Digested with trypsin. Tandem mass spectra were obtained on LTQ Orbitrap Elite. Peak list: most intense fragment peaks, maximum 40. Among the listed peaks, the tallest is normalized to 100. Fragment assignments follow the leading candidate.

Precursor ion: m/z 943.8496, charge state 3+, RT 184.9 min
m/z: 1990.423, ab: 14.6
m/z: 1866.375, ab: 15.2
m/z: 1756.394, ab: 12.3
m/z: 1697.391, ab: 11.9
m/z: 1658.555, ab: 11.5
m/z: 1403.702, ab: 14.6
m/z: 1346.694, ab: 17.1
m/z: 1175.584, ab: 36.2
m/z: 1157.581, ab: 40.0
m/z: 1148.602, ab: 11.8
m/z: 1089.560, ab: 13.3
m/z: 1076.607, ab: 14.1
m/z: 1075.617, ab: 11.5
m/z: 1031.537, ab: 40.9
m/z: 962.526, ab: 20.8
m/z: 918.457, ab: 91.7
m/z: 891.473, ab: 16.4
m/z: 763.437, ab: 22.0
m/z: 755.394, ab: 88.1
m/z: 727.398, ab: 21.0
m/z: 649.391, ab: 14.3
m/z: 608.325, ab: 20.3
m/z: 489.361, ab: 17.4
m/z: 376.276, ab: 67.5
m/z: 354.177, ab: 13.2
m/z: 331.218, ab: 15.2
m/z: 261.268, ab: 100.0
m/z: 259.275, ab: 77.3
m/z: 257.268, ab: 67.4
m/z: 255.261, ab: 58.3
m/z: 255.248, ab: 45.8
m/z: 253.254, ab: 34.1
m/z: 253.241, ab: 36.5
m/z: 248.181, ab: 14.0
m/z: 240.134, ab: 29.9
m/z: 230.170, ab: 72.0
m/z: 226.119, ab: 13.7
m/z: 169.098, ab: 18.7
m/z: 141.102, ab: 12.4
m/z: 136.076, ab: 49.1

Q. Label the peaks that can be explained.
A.
m/z 918.457: b6
m/z 755.394: b5
m/z 230.170: cleaved tag
m/z 376.276: y1
m/z 136.076: Imm-Y
m/z 1031.537: b7
m/z 1157.581: b9-H2O
m/z 1175.584: b9
m/z 240.134: internal PAA
m/z 763.437: y4
m/z 727.398: a5
m/z 962.526: y6
m/z 608.325: b4
m/z 169.098: internal PA
m/z 489.361: y2
m/z 331.218: b1
m/z 649.391: y3
m/z 226.119: internal GPA
m/z 141.102: internal PA-CO
m/z 1075.617: y7

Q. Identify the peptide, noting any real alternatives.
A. [TMT6plex]-TYGGFYLGSIGGPAAILAQNC[Carbamidomethyl]IK[TMT6plex] - confident

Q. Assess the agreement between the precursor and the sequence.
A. Computed m/z 943.8506, giving -1.1 ppm error.

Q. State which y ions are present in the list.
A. y1, y2, y3, y4, y6 and y7.

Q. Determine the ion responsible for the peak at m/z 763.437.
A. Ion y4 is the peak at m/z 763.437: the last 4 residues (NCIK), charge 1+.

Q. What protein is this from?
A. fumarate hydratase (MGAL_10B058932, A0A8B6CSE8), residues 116 to 138.